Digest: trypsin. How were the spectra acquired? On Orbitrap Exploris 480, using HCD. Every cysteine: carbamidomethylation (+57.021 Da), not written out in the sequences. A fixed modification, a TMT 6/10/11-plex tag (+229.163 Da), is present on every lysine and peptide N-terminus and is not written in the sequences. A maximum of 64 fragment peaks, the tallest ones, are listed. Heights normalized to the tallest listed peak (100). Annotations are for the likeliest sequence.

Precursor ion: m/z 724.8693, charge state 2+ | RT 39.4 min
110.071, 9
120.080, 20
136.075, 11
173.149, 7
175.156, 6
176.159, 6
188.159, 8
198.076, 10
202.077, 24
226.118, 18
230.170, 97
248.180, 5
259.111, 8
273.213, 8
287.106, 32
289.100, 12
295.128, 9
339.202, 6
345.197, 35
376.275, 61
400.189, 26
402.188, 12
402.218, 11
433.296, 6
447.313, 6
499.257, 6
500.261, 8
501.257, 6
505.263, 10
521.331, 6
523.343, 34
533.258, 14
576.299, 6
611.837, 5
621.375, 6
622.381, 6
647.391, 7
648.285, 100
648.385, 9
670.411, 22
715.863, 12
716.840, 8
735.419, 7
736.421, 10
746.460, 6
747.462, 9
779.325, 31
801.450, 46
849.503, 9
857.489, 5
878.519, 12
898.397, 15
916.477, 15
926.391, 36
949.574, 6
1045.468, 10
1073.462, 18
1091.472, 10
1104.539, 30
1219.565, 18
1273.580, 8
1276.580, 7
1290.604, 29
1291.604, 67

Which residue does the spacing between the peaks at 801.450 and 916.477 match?
A gap of 115.027 fits aspartate (D), residue mass 115.027.

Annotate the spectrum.
648.285 is b4; 230.170 is tag ion; 376.275 is y1; 801.450 is y4; 926.391 is b6; 345.197 is b1; 523.343 is y2; 779.325 is b5; 1104.539 is y7; 670.411 is y3; 120.080 is imm. F; 1073.462 is b7; 898.397 is a6; 916.477 is y5; 533.258 is b3; 715.863 is precursor-H2O^2; 402.218 is b2; 505.263 is a3; 1045.468 is a7

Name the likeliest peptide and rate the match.
N[Deamidated]GMDMFFK 0.99

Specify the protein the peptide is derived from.
TonB-dependent receptor (EG352_21410, A0A5R9PLA4, Chryseobacterium indologenes), residues 264 to 271 (shared; other genes: 1).

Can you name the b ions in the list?
b1, b2, b3, b4, b5, b6 and b7.

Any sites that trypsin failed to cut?
Zero.

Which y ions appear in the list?
y1, y2, y3, y4, y5 and y7.